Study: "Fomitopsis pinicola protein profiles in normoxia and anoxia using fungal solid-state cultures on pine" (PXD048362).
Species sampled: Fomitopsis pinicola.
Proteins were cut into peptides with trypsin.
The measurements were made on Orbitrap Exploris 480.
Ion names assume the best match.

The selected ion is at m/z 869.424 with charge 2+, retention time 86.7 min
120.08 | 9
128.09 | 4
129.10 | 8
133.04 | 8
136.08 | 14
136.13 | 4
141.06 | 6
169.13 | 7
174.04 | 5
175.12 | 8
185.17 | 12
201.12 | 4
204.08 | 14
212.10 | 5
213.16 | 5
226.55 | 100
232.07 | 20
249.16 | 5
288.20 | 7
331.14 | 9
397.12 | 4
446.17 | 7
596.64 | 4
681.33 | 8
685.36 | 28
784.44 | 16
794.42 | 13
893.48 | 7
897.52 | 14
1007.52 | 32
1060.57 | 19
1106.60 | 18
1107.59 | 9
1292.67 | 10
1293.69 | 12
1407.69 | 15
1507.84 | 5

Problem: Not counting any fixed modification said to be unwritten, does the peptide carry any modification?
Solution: Yes, modified as follows: carbamidomethylation on C1.

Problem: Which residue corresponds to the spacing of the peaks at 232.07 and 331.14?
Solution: The observed gap, 99.07, agrees with the residue mass of valine (V), 99.07.

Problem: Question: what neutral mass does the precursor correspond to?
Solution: M = (m/z − 1.00728) × 2 = 1736.833 Da.

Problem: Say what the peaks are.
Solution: {"y1 +R": 175.12, "y6": 681.33, "y7 +L": 794.42, "y8 +V": 893.48, "y9 +N": 1007.52, "y10 +V": 1106.60, "y11 +W": 1292.67, "y12 +D": 1407.69, "b2 +C(+57.02)A": 232.07, "b3 +V": 331.14, "b4 +D": 446.17, "a1": 133.04, "a2": 204.08, "imm. Y": 136.08}

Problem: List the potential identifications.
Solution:
* C(+57.02)AVDWVNVLYQSGAR (prob. 99%)

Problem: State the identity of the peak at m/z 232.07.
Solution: That's b2 at m/z 232.07, in other words the first 2 residues (CA), charge 1+.

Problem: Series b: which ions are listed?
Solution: b2, b3 and b4.

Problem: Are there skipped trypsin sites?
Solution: The peptide contains none.